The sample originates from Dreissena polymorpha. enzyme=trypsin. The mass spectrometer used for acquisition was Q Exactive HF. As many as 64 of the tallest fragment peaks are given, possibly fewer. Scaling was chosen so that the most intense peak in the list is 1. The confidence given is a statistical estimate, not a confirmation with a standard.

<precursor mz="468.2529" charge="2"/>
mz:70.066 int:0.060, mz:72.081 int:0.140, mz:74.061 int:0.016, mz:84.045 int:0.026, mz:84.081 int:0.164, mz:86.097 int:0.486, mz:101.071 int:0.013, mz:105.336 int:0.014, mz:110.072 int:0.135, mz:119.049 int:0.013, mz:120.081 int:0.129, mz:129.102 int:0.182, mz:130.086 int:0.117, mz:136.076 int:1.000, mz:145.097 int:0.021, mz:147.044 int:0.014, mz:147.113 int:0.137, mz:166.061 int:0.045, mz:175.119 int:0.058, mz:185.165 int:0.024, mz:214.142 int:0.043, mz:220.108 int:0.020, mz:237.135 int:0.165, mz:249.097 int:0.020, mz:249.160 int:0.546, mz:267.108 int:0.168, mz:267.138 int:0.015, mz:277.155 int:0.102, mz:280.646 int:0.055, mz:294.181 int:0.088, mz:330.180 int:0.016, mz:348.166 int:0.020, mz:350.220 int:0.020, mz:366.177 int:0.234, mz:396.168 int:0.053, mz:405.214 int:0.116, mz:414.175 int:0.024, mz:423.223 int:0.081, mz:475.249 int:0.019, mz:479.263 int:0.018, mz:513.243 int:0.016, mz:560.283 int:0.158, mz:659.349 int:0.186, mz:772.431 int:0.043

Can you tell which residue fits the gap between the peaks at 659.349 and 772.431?
The two peaks differ by 113.082; this matches leucine or isoleucine (L/I), residue mass 113.084.

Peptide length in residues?
7 residues in total.

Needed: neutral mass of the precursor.
934.491 Da, obtained as 2 × (m/z − 1.00728).

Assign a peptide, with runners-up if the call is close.
YIVHEFK - almost certain, 99%

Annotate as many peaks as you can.
y1 147.113, y2 294.181, y3 423.223, y4 560.283, y4^2+ 280.646, y5 659.349, y5^2+ 330.180, y6 772.431, b2 277.155, y1-18 129.102, y1-17 130.086, y3-18 405.214, a2 249.160, internal-VH 237.135, internal-HE-18 249.097, internal-HE 267.108, internal-VHE-18 348.166, internal-IVH 350.220, internal-VHE 366.177, internal-HEF-18 396.168, internal-HEF 414.175, internal-IVHE 479.263, internal-VHEF 513.243, immonium V 72.081, immonium E-18 84.045, immonium K-17 84.081, immonium L/I 86.097, immonium H 110.072, immonium F 120.081, immonium Y 136.076

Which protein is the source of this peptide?
Alanine--tRNA ligase (DPMN_169393, A0A9D4DV47), residues 698 to 704.

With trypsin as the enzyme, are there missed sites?
Missed sites: 0.

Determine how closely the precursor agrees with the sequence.
Using the theoretical m/z of 468.2529, one obtains an error of 0.0 ppm.